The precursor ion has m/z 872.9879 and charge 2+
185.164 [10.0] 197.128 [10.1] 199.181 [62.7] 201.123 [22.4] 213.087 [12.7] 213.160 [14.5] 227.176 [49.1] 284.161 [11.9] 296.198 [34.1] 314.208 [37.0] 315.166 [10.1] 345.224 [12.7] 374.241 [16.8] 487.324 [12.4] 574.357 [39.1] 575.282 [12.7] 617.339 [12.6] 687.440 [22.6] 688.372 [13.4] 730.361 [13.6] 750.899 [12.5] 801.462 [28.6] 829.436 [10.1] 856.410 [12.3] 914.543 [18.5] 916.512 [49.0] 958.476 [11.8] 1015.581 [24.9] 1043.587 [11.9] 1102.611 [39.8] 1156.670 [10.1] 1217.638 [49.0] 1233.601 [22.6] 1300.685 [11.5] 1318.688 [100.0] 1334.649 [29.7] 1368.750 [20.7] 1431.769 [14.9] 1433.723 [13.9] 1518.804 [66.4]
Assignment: ILSLTDSVNDLSLNLK
How sure: confident
Other possibilities: none
Monoisotopic mass: 1743.9618 Da; Precursor error: -0.3 ppm; Share of listed intensity explained: 68%; From protein: Conserved oligomeric Golgi complex subunit 1 (COG1, P53079); Residues: 45-60; Measured neutral mass: 1743.961 Da; Stretches of unproven order: N9-D10, N14-K16
Fragment annotation: 374.24 = y3 | 487.32 = y4 | 574.36 = y5 | 687.44 = y6 | 916.51 = y8 | 1015.58 = y9 | 1102.61 = y10 | 1217.64 = y11 | 1318.69 = y12 | 1431.77 = y13 | 1518.80 = y14 | 227.18 = b2 | 314.21 = b3 | 1300.69 = y12-H2O | 750.90 = y14-H2O 2+ | 296.20 = b3-H2O | 199.18 = a2 | 201.12 = LS internal | 315.17 = SLN internal

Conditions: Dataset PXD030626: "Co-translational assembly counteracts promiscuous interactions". This sample is of Saccharomyces cerevisiae origin. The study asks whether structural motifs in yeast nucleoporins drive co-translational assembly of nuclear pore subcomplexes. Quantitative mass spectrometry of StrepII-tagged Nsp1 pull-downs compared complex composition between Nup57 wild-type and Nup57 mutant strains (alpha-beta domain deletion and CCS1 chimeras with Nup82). The sample: material: affinity pull-down eluate. Cleavage enzyme: trypsin. Source instrument: Orbitrap Fusion Lumos. Note that fragments of known charge are reported as if singly charged.